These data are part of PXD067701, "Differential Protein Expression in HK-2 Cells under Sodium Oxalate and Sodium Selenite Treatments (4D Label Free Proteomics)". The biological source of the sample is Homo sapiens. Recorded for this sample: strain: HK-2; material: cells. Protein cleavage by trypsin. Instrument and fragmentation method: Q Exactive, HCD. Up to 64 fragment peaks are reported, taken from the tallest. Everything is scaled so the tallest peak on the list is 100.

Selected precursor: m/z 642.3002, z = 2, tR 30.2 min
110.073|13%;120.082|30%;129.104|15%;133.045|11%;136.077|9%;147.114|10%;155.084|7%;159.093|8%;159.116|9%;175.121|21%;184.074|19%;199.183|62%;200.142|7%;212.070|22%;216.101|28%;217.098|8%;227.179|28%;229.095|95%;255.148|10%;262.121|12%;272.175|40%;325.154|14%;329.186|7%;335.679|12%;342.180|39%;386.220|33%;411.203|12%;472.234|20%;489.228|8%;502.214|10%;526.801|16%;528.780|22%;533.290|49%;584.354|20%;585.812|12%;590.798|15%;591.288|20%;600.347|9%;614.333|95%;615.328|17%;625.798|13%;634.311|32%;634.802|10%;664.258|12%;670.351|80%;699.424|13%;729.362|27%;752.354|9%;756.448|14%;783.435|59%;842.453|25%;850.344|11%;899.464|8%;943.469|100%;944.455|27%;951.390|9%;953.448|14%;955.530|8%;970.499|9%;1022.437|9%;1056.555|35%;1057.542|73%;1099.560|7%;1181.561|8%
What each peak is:
129.104	y1-H2O
136.077	imm(Y)
147.114	y1
159.093	imm(W)
Proposed sequence: EGEWNGVMYAK
Confidence: unlikely
Neutral mass: 1282.586 Da